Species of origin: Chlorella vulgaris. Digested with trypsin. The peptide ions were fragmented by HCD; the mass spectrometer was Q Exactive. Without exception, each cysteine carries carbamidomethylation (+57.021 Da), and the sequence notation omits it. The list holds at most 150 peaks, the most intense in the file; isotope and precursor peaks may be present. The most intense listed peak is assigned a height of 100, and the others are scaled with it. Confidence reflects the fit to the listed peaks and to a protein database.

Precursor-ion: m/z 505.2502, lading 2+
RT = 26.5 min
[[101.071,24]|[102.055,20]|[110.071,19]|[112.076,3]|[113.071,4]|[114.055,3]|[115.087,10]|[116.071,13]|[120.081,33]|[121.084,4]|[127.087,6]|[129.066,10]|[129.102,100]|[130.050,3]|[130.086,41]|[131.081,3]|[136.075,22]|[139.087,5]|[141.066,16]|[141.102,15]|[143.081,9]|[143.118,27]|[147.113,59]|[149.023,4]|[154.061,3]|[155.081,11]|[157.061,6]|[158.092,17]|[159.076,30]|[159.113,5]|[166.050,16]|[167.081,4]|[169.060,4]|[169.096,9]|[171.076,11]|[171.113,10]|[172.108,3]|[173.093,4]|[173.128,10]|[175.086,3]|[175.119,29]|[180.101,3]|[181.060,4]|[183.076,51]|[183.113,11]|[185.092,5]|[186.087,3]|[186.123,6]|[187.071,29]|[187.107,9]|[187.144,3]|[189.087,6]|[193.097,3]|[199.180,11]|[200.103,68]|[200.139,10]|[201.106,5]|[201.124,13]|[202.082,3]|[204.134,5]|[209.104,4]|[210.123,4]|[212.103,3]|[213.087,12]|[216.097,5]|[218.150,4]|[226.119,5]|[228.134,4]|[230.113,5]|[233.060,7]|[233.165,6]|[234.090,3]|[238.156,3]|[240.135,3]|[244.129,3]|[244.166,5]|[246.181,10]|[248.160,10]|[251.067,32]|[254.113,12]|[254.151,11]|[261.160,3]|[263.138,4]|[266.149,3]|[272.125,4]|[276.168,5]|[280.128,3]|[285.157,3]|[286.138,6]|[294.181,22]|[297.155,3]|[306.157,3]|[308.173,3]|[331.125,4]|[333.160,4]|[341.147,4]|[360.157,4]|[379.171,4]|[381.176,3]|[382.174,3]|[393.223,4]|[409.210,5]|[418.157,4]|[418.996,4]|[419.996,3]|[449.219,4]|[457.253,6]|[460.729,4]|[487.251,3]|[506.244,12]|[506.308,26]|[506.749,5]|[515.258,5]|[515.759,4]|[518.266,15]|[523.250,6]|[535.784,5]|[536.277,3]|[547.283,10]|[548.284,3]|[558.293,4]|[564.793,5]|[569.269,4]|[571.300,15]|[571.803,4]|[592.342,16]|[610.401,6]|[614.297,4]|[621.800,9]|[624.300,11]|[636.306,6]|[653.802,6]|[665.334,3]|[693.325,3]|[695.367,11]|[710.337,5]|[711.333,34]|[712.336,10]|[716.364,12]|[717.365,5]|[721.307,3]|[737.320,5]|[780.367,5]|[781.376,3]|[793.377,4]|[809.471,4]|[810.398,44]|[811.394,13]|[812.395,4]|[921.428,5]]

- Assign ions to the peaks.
  101.071 Imm-Q
120.081 Imm-F
121.084 Imm-F 13C
129.102 y1-H2O
130.086 y1-NH3
147.113 y1
172.108 a2
183.076 b2-NH3
200.103 b2
201.106 b2 13C
294.181 y2
331.125 int. TND
409.210 y3
418.157 int. STND
460.729 y8-H2O++
487.251 b5
523.250 y4
624.300 y5
693.325 y6-H2O
711.333 y6
712.336 y6 13C
793.377 y7-NH3
810.398 y7
811.394 y7 13C
812.395 y7 13C2
921.428 y8-NH3

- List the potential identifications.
  #1 AQVSTNDFK 0.99

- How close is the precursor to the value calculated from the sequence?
  With a calculated m/z of 505.2511, the error comes to -1.8 ppm.